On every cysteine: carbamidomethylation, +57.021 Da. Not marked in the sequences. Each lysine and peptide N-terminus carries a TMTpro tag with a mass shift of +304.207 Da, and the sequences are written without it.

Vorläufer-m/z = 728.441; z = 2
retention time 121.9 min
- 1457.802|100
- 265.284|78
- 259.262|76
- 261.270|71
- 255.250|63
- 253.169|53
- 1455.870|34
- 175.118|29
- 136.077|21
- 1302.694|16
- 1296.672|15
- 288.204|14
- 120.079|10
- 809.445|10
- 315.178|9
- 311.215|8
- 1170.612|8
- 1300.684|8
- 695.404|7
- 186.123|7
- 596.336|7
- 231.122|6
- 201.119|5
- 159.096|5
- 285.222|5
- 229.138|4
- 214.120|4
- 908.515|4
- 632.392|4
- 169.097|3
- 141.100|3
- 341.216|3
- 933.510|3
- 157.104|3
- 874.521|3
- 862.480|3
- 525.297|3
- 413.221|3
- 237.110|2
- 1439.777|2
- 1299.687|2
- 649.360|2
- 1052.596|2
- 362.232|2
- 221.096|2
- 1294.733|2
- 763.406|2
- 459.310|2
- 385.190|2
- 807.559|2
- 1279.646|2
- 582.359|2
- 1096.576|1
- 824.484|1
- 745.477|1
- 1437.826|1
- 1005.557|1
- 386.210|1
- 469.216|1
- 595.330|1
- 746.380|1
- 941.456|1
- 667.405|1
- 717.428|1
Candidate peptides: {"VLDLEMK": "90%"}
Calculated monoisotopic mass: 1454.8664 Da
Matched intensity: 6%
Bonds covered: 5 of 6
Precursor neutral mass: 1454.867 Da
Residues the ladder does not order: L2-D3
Labelled peaks:
- 1457.802|100 [n/a]
- 265.284|78 [n/a]
- 259.262|76 [n/a]
- 261.270|71 [n/a]
- 255.250|63 [n/a]
- 253.169|53 [n/a]
- 1455.870|34 [p]
- 175.118|29 [n/a]
- 136.077|21 [n/a]
- 1302.694|16 [n/a]
- 1296.672|15 [n/a]
- 288.204|14 [n/a]
- 120.079|10 [n/a]
- 809.445|10 [n/a]
- 315.178|9 [n/a]
- 311.215|8 [n/a]
- 1170.612|8 [n/a]
- 1300.684|8 [n/a]
- 695.404|7 [n/a]
- 186.123|7 [n/a]
- 596.336|7 [n/a]
- 231.122|6 [n/a]
- 201.119|5 [n/a]
- 159.096|5 [n/a]
- 285.222|5 [n/a]
- 229.138|4 [n/a]
- 214.120|4 [n/a]
- 908.515|4 [n/a]
- 632.392|4 [b3]
- 169.097|3 [n/a]
- 141.100|3 [n/a]
- 341.216|3 [n/a]
- 933.510|3 [n/a]
- 157.104|3 [n/a]
- 874.521|3 [b5]
- 862.480|3 [n/a]
- 525.297|3 [n/a]
- 413.221|3 [n/a]
- 237.110|2 [n/a]
- 1439.777|2 [n/a]
- 1299.687|2 [n/a]
- 649.360|2 [n/a]
- 1052.596|2 [y6]
- 362.232|2 [n/a]
- 221.096|2 [n/a]
- 1294.733|2 [n/a]
- 763.406|2 [n/a]
- 459.310|2 [n/a]
- 385.190|2 [n/a]
- 807.559|2 [n/a]
- 1279.646|2 [n/a]
- 582.359|2 [y2]
- 1096.576|1 [n/a]
- 824.484|1 [y4]
- 745.477|1 [b4]
- 1437.826|1 [n/a]
- 1005.557|1 [b6]
- 386.210|1 [n/a]
- 469.216|1 [n/a]
- 595.330|1 [n/a]
- 746.380|1 [n/a]
- 941.456|1 [n/a]
- 667.405|1 [n/a]
- 717.428|1 [n/a]
Probably mixed in: GYAVNVFDIR [z=2] - 175.118 y1, 288.204 y2, 525.297 b2, 596.336 b3, 695.404 b4, 763.406 y6, 809.445 b5, 862.480 y7, 908.515 b6, 933.510 y8, 1096.576 y9, 1170.612 b8

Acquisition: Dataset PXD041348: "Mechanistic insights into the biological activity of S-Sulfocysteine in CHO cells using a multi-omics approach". The sample is from Cricetulus griseus. Sample details: run type: fraction series; strain: CHO-K1 GS; material: cells; extract: tryptic peptides, high pH reversed-phase fraction; fraction: fraction 3. Enzyme: trypsin. Instrument for these spectra: timsTOF Pro.